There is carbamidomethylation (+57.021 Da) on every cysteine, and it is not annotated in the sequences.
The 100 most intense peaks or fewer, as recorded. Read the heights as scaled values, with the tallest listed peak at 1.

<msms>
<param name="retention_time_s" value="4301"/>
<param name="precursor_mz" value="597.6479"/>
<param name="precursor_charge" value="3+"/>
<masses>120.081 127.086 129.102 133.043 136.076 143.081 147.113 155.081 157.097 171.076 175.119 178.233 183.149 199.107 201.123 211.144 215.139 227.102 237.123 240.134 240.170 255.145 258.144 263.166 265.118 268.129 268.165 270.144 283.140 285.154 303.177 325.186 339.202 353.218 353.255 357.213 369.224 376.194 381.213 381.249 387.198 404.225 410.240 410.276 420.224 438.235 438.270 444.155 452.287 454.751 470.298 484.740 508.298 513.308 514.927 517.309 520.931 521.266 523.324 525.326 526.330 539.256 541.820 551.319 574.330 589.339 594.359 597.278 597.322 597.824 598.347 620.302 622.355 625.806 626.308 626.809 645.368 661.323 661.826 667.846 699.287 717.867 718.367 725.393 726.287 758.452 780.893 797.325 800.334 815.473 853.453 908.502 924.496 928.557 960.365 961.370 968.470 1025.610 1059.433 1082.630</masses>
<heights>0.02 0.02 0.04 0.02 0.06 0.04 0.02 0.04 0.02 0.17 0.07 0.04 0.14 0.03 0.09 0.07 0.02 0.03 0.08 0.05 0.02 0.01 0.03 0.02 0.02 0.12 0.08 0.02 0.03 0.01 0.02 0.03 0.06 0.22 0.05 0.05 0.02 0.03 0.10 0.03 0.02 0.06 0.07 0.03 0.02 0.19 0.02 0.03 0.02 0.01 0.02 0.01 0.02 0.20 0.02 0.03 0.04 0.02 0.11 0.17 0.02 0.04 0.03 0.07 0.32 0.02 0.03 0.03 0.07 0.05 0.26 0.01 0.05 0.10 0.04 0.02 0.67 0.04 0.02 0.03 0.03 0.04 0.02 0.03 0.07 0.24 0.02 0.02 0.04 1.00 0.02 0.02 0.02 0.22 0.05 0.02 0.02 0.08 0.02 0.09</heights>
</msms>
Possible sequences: {"[Carbamyl]-LTVLAPGQPACDPRPR": "35%"}
Observed mass: 1789.922 Da
Identified fragments:
mz,ion
129.102,a1
133.043,immonium C(cam)
157.097,b1
175.119,y1
240.134,b2-H2O
255.145,y2-NH3
258.144,b2
263.166,y4++
339.202,b3-H2O
357.213,b3
452.287,b4-H2O
470.298,b4
484.740,y8++
508.298,y4-NH3
523.324,b5-H2O
525.326,y4
526.330,y4 iso1
625.806,y11++
626.308,y11++ iso1
626.809,y11++ iso2
661.323,y12++
661.826,y12++ iso1
717.867,y13++
718.367,y13++ iso1
968.470,y8

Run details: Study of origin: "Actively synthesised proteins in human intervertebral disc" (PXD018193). This one is from Homo sapiens. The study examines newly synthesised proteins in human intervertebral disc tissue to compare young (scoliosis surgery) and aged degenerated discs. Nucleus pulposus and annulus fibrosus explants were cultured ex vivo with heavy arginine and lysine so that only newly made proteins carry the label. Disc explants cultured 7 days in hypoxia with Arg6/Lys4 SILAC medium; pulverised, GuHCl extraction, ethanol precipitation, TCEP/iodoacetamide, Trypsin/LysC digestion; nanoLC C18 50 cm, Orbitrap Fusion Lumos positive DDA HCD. Conditions of this sample: material: annulus fibrosus; treatment: ex vivo explant culture with heavy arginine and lysine in hypoxia (1% oxygen); time: 7 days; medium: arginine- and lysine-free alpha-MEM with 10% dialysed FBS, Arg6 and Lys4. Digest: trypsin. MS instrument: Orbitrap Fusion Lumos | fragmentation: HCD.